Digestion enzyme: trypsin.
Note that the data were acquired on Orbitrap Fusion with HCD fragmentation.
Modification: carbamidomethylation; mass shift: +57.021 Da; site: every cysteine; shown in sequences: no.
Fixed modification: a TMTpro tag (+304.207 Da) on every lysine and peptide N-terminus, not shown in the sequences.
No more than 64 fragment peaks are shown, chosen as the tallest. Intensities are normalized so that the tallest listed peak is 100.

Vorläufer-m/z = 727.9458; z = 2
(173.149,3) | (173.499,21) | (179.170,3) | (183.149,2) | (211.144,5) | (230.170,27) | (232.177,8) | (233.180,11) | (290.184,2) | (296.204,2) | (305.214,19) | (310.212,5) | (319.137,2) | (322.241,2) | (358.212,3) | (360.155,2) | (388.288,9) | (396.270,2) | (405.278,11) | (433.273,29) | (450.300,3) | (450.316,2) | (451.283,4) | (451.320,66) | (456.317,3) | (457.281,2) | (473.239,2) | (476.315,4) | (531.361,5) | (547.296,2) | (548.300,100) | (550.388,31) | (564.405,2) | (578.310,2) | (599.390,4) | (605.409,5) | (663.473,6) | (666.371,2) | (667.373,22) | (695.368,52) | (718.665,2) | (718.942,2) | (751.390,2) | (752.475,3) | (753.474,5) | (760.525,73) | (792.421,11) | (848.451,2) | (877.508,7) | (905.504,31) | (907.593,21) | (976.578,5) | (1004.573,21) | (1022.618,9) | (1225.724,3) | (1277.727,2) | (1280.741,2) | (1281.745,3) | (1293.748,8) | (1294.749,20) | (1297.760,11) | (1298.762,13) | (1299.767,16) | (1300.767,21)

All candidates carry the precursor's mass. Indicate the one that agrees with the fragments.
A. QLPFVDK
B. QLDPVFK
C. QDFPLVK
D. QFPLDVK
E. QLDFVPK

Best fit: C

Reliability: 0.99
Peak identities:
  183.149 internal PL-CO
  211.144 internal PL
  305.214 intact tag
  310.212 internal PLV
  358.212 internal FPL
  360.155 internal DFP
  405.278 a1
  433.273 b1
  451.320 y1
  457.281 internal FPLV
  473.239 internal DFPL
  548.300 b2
  550.388 y2
  663.473 y3
  667.373 a3
  695.368 b3
  718.942 parent-H2O 2+
  760.525 y4
  792.421 b4
  877.508 a5
  905.504 b5
  907.593 y5
  976.578 a6
  1004.573 b6
  1022.618 y6